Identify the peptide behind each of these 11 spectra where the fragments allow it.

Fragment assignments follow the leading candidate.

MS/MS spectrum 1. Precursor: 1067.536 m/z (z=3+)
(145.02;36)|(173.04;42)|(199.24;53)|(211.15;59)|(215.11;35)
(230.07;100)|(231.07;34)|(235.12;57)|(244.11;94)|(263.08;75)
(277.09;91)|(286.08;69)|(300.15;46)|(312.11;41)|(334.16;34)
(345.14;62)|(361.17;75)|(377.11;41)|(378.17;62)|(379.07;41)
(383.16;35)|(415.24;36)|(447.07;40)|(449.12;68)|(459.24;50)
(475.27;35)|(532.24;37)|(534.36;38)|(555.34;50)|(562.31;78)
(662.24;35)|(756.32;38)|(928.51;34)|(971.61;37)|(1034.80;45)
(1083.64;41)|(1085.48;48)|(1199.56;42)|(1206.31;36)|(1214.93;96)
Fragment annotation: 244.11 y2 +PK, 345.14 y3 +T, 173.04 y3++, 555.34 y5 +PL, 286.08 b3 +GLD, 562.31 b5 +FE, 1034.80 precursor-H3PO4+++
Sequences that fit: {"GLDFEIPPPSPPLNLHELSGPAEGT(+79.97)PLTPK": "60%", "GLDFEIPPPS(+79.97)PPLNLHELSGPAEGTPLTPK": "20%", "GLDFEIPPPSPPLNLHELS(+79.97)GPAEGTPLTPK": "5%", "something unlisted": "15%"}
From protein: SRC kinase signaling inhibitor 1 (Srcin1, Q9QXY2); Precursor neutral mass: 3199.586 Da

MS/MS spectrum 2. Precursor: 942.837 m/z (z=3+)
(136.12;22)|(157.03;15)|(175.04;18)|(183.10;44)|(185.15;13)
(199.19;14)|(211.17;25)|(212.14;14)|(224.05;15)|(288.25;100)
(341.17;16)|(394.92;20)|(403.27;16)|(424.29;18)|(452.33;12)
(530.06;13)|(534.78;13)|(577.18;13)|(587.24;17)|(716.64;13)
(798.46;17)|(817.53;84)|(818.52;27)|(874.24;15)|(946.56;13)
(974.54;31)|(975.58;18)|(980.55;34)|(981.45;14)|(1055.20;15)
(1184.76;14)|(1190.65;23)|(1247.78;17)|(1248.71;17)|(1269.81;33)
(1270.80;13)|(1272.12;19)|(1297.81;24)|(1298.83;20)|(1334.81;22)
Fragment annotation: 175.04 y1 +R, 288.25 y2 +I, 403.27 y3 +D, 817.53 y7, 980.55 y8 +Y, 1190.65 y10 +PI, 1247.78 y11 +G, 1334.81 y12 +S, 716.64 y13++ +P, 798.46 y22+++, 1269.81 b24++, 974.54 b10-H3PO4, 1184.76 b12-H3PO4, 1297.81 b13-H3PO4, 136.12 immonium Y, 975.58 b10-H3PO4 13C, 981.45 y8 13C, 1298.83 b13-H3PO4 13C
Sequences that fit: {"VS(+79.97)PAPRPSSLPILPSGPIYPGLFDIR": "45%", "VSPAPRPSS(+79.97)LPILPSGPIYPGLFDIR": "25%", "VSPAPRPS(+79.97)SLPILPSGPIYPGLFDIR": "20%", "something unlisted": "10%"}
From protein: SH3 and multiple ankyrin repeat domains protein 1 (Shank1, Q9WV48); Precursor neutral mass: 2825.489 Da

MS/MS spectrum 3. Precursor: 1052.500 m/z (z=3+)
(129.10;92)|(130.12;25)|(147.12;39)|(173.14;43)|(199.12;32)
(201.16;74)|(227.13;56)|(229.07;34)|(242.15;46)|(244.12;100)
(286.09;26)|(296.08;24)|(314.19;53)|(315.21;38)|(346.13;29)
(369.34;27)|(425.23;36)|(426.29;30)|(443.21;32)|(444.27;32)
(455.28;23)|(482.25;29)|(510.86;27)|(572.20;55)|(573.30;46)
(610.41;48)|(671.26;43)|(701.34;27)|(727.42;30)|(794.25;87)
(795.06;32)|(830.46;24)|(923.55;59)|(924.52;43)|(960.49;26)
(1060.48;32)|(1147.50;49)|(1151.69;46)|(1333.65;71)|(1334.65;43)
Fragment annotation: 147.12 y1 +K, 244.12 y2 +P, 315.21 y3 +A, 444.27 y4 +E, 573.30 y5 +E, 701.34 y6 +Q, 830.46 y7 +E, 1060.48 y9 +TE, 1147.50 y10 +S, 1333.65 y12 +GE, 201.16 b2 +SI, 314.19 b3 +L, 727.42 b7, 923.55 b9 +PV, 510.86 b10++ +P, 1151.69 b11 +M, 129.10 y1-H2O, 296.08 b3-H2O, 173.14 a2, 286.09 a3, 924.52 b9 13C, 1334.65 y12 13C
Sequences that fit: {"SILKPSTPVPMPESEEVGESTEEQEEAPK isolated at M+1": "85%", "something unlisted": "15%"}
Bond coverage: 16 of 28; Precursor neutral mass: 3154.478 Da (M+1 peak)

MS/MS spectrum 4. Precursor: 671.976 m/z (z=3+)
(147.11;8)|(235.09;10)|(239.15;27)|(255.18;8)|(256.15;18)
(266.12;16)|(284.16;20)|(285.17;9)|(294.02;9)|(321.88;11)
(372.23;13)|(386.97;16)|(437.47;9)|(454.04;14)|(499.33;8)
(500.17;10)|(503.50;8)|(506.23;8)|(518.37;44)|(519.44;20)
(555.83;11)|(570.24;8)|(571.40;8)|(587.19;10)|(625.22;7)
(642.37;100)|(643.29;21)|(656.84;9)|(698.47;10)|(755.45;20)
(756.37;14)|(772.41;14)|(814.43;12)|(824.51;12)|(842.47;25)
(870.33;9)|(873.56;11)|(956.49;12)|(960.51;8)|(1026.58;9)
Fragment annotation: 147.11 y1 +K, 284.16 y2 +H, 518.37 y4 +PH, 870.33 y7 +GQS(+79.97), 256.15 b2 +VR, 642.37 b6, 321.88 b6++, 755.45 b7 +L, 842.47 b8 +S, 956.49 b9 +N, 772.41 y7-H3PO4, 386.97 y7-H3PO4++, 873.56 y8-H3PO4, 437.47 y8-H3PO4++, 960.51 y9-H3PO4, 239.15 b2-NH3, 255.18 b5-H2O++, 625.22 b6-NH3, 824.51 b8-H2O, 499.33 a5, 814.43 a8, 519.44 y4 13C, 643.29 b6 13C
Sequences that fit: {"VRPSSDLSNSTGQS(+79.97)PHHK": "95%"}
Bond coverage: 9 of 17; From protein: MAP/microtubule affinity-regulating kinase 3 (Mark3, Q8VHF0); Precursor neutral mass: 2012.906 Da

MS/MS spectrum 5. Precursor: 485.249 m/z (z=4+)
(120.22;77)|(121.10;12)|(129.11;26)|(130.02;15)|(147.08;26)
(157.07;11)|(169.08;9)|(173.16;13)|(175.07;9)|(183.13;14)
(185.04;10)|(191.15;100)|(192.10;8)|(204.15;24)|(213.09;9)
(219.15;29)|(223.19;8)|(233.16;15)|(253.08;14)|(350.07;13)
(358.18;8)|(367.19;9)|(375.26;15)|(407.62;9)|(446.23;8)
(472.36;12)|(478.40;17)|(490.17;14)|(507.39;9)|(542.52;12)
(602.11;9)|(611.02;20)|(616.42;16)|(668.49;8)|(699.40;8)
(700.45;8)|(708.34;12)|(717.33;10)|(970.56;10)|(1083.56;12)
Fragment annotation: 147.08 y1 +K, 204.15 y2 +G, 375.26 y4 +GN, 490.17 y5 +N(+0.98), 700.45 y7 +PI, 970.56 y9 +NR, 1083.56 y10 +L, 542.52 y10++, 717.33 y13++ +PDH, 507.39 y14+++ +S, 219.15 b2 +AF, 129.11 y1-H2O, 358.18 y4-NH3, 191.15 a2, 407.62 y11+++ or b11-H2O+++, 611.02 y11++ or b11-H2O++, 668.49 y12++ or b12++, 120.22 immonium F
Sequences that fit: {"AFLSSPDHLNRPIN(+0.98)GNGK": "85%", "AFLSSPDHLNRPINGN(+0.98)GK": "10%"}
Bond coverage: 10 of 17; Precursor neutral mass: 1936.967 Da

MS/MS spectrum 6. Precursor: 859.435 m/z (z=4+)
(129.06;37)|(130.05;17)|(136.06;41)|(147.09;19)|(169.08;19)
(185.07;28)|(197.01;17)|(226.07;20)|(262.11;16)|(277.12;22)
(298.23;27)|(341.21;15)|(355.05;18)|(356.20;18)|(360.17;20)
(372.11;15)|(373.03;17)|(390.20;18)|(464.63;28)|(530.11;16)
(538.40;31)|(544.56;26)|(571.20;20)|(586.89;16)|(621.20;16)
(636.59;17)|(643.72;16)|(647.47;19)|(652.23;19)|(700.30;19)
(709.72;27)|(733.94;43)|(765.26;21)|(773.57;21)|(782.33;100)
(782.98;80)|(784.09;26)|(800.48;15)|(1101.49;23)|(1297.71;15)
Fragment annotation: 147.09 y1 +K, 262.11 y2 +D, 390.20 y3 +Q, 733.94 y14++, 800.48 b8, 1101.49 b11 +AET, 1297.71 b13 +PV, 129.06 y1-H2O, 360.17 a4, 372.11 y3-H2O or b7++, 621.20 y18+++ or y11++, 782.33 b8-H2O or y15++, 136.06 immonium Y
Sequences that fit: {"ATKSPEEGAETPVYLALLPPGAEGPHGQFVQDK isolated at M+1": "85%", "something unlisted": "15%"}
Bond coverage: 7 of 32; Precursor neutral mass: 3433.711 Da (M+1 peak)

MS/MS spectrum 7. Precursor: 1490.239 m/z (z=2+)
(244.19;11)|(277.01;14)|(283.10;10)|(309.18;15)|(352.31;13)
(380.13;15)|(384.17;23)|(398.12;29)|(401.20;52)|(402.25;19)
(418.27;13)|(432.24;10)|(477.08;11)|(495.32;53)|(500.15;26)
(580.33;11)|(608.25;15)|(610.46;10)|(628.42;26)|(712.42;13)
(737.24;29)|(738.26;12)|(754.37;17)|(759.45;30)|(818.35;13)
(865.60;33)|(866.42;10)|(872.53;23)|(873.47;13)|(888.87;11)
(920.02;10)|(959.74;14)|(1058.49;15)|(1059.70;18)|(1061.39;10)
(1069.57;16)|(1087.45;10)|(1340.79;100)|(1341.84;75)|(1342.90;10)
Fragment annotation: 401.20 y3 +PER, 628.42 y5 +QV, 759.45 y6 +M, 872.53 y7 +I, 1058.49 y9 +SV, 1340.79 y12 +PNA, 384.17 y3-NH3, 610.46 y5-H2O, 402.25 y3 13C, 873.47 y7 13C, 1341.84 y12 13C
Sequences that fit: {"VAPPNADLEQGFQDGVPNASVIMQVPER isolated at M+1": "85%", "something unlisted": "15%"}
Bond coverage: 6 of 27; Precursor neutral mass: 2978.463 Da (M+1 peak)

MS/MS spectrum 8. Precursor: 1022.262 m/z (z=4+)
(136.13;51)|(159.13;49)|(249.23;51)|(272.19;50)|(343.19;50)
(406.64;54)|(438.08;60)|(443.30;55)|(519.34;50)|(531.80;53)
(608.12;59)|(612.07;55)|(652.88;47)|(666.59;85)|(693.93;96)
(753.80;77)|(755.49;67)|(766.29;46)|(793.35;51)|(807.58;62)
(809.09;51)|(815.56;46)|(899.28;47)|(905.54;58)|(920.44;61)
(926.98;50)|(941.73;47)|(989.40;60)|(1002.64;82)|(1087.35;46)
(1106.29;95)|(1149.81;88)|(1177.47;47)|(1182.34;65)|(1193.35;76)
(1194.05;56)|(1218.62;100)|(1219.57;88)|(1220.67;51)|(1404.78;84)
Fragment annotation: 343.19 y3 +PAR, 905.54 y9, 1404.78 y13, 1106.29 y21++, 1149.81 y22++ +S, 1193.35 y23++ +S, 666.59 b12++, 989.40 y29+++ or b28+++, 1218.62 y12 or b11, 159.13 immonium W
Sequences that fit: {"SS(+79.97)PPRPQPPPPLLGTVSSPSSSPTHLWPSEVSAAPHPAR": "25%", "SSPPRPQPPPPLLGTVSS(+79.97)PSSSPTHLWPSEVSAAPHPAR": "15%", "S(+79.97)SPPRPQPPPPLLGTVSSPSSSPTHLWPSEVSAAPHPAR": "10%", "SSPPRPQPPPPLLGTVSSPSSS(+79.97)PTHLWPSEVSAAPHPAR": "5%", "something unlisted": "45%"}
Precursor neutral mass: 4085.019 Da

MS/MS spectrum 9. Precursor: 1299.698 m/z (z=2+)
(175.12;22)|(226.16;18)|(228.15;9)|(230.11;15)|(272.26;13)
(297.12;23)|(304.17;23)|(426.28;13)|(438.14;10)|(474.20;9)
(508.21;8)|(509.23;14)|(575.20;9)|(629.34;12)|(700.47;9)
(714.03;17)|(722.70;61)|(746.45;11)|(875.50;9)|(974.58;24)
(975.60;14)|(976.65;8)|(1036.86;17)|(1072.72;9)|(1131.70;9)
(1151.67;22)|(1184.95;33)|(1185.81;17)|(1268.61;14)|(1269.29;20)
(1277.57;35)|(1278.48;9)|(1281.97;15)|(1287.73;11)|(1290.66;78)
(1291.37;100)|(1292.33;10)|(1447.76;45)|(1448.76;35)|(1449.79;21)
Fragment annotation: 175.12 y1 +R, 272.26 y2 +P, 722.70 y13++, 1036.86 y19++, 1184.95 y22++ +PQA, 230.11 b2 +QT, 1131.70 y10-NH3, 438.14 b4-NH3, 508.21 b5-H2O, 509.23 b5-NH3, 1290.66 precursor-H2O++
Sequences that fit: {"QTPQAPTGLMEPPTPVTPVVQRPR isolated at M+1": "90%"}
Bond coverage: 5 of 23; From protein: Synapsin-3 (Syn3, O70441); Precursor neutral mass: 2597.381 Da (M+1 peak)

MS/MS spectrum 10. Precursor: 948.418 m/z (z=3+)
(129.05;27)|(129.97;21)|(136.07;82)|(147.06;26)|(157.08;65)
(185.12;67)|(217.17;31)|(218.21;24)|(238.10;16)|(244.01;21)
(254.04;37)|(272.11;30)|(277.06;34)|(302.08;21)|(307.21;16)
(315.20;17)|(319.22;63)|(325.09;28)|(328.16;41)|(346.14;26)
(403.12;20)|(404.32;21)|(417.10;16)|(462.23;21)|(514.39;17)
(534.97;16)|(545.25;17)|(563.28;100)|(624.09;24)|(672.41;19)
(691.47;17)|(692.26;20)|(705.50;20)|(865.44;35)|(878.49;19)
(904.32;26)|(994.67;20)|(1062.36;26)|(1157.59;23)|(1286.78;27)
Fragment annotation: 147.06 y1 +K, 218.21 y2 +A, 319.22 y3 +T, 563.28 y5 +PF, 865.44 y8 +STN, 994.67 y9 +E, 1157.59 y10 +Y, 1286.78 y21++, 185.12 b2 +SP, 272.11 b3 +S, 129.05 y1-H2O, 545.25 y5-H2O, 254.04 b3-H2O, 325.09 b4-H2O, 157.08 a2, 315.20 a4, 462.23 a5, 136.07 immonium Y
Sequences that fit: {"SPSAFN(+0.98)ENRQDYFEYESTNPFTAK": "30%", "SPSAFNENRQ(+0.98)DYFEYESTNPFTAK": "30%", "SPSAFNEN(+0.98)RQDYFEYESTNPFTAK": "30%"}
Precursor neutral mass: 2842.232 Da

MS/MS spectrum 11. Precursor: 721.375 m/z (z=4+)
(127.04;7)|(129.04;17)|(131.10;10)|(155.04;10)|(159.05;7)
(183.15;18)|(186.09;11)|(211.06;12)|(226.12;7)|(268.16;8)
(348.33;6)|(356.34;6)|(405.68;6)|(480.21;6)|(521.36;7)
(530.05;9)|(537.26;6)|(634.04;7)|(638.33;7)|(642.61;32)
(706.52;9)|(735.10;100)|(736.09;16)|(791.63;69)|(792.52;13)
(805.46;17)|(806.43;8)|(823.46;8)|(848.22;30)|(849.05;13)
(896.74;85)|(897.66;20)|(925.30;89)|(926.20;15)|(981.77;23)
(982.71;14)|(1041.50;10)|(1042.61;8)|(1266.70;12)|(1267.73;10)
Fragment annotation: 805.46 y8, 530.05 y10++ +PR, 642.61 y12++ +PQ, 706.52 y13++ +Q, 735.10 y14++ +G, 791.63 y15++ +L, 848.22 y16++ +L, 896.74 y17++ +P, 925.30 y18++ +G, 981.77 y19++ +L, 159.05 b2 +SA, 1041.50 y10-NH3, 1266.70 y12-NH3, 356.34 b4-H3PO4, 638.33 b7-H3PO4, 348.33 b8-H3PO4++, 823.46 b9-H3PO4, 131.10 a2, 806.43 y8 13C, 1042.61 y10-NH3 13C, 1267.73 y12-NH3 13C
Sequences that fit: {"SAKS(+79.97)PGQGQLGPLLGQPQPRPPPQGGPR": "90%"}
Bond coverage: 11 of 27; From protein: Synapsin-3 (Syn3, O70441); Precursor neutral mass: 2881.471 Da

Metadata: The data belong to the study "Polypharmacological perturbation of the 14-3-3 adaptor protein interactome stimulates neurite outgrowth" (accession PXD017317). The material is from Rattus norvegicus. Digested with trypsin. Mass spectrometer used: Orbitrap Fusion. Expect fragment mass errors of up to 0.5 m/z.